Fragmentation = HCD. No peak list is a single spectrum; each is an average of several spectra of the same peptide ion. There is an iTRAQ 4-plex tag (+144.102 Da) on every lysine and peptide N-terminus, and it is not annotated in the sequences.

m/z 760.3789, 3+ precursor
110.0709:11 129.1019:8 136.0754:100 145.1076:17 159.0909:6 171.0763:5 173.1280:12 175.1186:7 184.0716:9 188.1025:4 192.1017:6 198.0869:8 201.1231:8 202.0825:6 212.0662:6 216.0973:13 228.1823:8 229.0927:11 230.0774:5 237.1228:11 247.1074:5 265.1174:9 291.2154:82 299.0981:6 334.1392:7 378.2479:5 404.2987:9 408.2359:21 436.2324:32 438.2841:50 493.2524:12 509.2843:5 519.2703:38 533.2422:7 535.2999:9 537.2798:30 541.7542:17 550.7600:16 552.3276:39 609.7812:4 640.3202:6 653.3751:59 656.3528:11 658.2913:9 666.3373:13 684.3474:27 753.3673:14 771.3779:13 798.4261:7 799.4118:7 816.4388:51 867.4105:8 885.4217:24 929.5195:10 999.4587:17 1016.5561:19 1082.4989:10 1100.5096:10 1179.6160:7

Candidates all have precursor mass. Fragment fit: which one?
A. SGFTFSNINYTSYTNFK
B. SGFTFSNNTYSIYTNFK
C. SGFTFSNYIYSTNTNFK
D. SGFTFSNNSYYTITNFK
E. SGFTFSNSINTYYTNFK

B. Matching b and y ions: 11 for A, 15 for B, 10 for C, 11 for D and 11 for E.

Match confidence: secure, 99%
Peak annotations:
136.08  Y immonium
145.11  intact tag
173.13  internal SI-CO
184.07  internal SN-H2O
188.10  internal NT-CO
198.09  internal NT-H2O
201.12  internal SI
202.08  internal SN
216.10  internal NT
229.09  internal NN
237.12  internal TY-CO
247.11  internal TY-H2O
265.12  internal TY
291.22  y1
408.24  a3
436.23  b3
438.28  y2
509.28  a4
519.27  b4-H2O
535.30  y3-NH3
537.28  b4
552.33  y3
653.38  y4
656.35  a5
666.34  b5-H2O
684.35  b5
753.37  b6-H2O
771.38  b6
799.41  y5-NH3
816.44  y5
867.41  b7-H2O
885.42  b7
929.52  y6
999.46  b8
1016.56  y7
1082.50  b9-H2O
1100.51  b9
1179.62  y8